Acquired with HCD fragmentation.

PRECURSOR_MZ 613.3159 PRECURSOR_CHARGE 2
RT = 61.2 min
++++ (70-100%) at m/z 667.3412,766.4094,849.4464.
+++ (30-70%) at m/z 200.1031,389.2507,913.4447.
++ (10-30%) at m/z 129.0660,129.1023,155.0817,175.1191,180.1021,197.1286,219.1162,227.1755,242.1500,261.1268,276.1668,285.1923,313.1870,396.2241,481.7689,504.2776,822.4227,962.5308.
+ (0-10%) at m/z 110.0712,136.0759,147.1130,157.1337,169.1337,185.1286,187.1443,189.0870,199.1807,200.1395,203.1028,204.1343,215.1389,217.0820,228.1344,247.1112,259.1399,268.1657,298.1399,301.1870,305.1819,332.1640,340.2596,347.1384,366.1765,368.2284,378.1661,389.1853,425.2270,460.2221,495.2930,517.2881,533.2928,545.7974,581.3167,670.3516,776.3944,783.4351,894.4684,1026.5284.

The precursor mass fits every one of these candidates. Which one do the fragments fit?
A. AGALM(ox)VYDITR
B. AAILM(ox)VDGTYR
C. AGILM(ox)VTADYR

A, sequence AGALM(ox)VYDITR. b and y ions with a match: 12 for A, 1 for B and 3 for C.

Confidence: near certain
Interpreted peaks: {"129.0660": "b2", "136.0759": "imm. Y", "157.1337": "internal-AL-CO", "175.1191": "y1", "185.1286": "internal-AL", "187.1443": "internal-IT-CO", "197.1286": "internal-IT-H2O", "200.1031": "b3", "215.1389": "internal-IT", "219.1162": "internal-M(ox)V-CO", "242.1500": "internal-GAL", "247.1112": "internal-M(ox)V", "259.1399": "y2-NH3", "261.1268": "internal-LM(ox)", "276.1668": "y2", "285.1923": "a4", "313.1870": "b4", "332.1640": "internal-ALM(ox)", "378.1661": "internal-VYD", "389.1853": "internal-GALM(ox)", "389.2507": "y3", "396.2241": "b5-CH4SO", "460.2221": "b5", "495.2930": "b6-CH4SO", "504.2776": "y4", "581.3167": "precursor-CH4SO++", "667.3412": "y5", "766.4094": "y6", "849.4464": "y7-CH4SO", "913.4447": "y7", "962.5308": "y8-CH4SO", "1026.5284": "y8"}